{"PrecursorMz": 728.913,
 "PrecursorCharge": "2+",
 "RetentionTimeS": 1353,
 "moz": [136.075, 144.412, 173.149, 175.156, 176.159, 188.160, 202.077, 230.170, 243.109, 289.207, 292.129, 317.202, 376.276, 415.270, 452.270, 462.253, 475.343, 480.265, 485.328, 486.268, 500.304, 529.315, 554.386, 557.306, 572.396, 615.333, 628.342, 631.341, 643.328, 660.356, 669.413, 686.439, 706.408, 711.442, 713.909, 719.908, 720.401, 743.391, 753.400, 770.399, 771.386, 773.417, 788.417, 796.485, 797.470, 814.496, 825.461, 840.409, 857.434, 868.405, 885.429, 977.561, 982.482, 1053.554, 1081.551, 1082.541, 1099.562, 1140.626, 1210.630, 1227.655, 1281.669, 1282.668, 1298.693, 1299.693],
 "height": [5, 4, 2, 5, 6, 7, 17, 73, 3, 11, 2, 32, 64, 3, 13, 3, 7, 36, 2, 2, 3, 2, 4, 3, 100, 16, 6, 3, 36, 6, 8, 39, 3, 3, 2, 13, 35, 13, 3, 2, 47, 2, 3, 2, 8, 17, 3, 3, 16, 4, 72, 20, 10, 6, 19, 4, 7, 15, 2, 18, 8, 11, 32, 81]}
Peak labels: 376.276: y1; 475.343: y2; 572.396: y3; 686.439: y4; 814.496: y5; 977.561: y6; 1140.626: y7; 317.202: b1; 480.265: b2; 643.328: b3; 771.386: b4; 885.429: b5; 982.482: b6; 1081.551: b7; 554.386: y3-18; 669.413: y4-17; 797.470: y5-17; 462.253: b2-18; 868.405: b5-17; 289.207: a1; 452.270: a2; 615.333: a3; 743.391: a4; 857.434: a5; 1053.554: a7; 719.908: p-18^2; 720.401: p-17^2; 243.109: int. QN; 292.129: int. YQ; 136.075: imm Y; 230.170: cleaved tag
What it could be: {"(+229.16)-SYYQNPVK(+229.16)": "99%"}
PTMs: a TMT 6/10/11-plex tag on the N-terminus and a TMT 6/10/11-plex tag on K8
Formula: C62[13C]8H107N13[15N]2O18
Calculated monoisotopic mass: 1455.8128 Da
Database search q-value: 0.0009
Neutral mass: 1455.811 Da
Peptide ends: one end was not made by the enzyme
Order not fixed by the main ion series: none

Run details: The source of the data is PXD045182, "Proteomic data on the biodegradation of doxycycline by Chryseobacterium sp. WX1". Sample species: Chryseobacterium sp. P567. Experimental condition: strain: WX1; material: cells; time: 24 h; medium: doxycycline degradation medium. Enzymatic digestion was performed using trypsin. MS instrument: Orbitrap Exploris 480 | fragmentation: HCD.